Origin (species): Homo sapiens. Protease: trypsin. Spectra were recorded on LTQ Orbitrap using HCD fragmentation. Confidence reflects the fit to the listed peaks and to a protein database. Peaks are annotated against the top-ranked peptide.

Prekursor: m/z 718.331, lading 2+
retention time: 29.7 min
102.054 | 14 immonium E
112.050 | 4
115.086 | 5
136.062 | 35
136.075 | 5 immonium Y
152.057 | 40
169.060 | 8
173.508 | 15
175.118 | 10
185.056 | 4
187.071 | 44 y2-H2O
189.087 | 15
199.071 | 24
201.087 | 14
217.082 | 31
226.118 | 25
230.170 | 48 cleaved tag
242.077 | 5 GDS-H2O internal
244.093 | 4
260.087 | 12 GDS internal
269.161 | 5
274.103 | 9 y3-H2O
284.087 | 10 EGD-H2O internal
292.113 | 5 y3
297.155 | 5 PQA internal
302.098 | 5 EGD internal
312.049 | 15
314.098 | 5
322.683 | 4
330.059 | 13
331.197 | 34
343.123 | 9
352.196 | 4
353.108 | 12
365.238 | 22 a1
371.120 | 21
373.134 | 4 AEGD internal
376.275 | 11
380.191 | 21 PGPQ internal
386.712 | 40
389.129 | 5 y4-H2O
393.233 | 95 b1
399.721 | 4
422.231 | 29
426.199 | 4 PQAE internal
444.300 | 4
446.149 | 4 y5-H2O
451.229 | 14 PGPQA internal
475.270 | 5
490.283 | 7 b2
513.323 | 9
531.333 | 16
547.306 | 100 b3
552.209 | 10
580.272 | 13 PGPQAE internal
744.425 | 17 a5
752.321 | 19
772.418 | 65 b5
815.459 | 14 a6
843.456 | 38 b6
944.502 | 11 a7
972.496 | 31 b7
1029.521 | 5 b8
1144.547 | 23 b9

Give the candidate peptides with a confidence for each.
(+229.16)-YPGPQAEGDSEG [99%]

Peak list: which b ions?
b1, b2, b3, b5, b6, b7, b8 and b9.

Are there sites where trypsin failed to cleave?
Missed cleavages: none.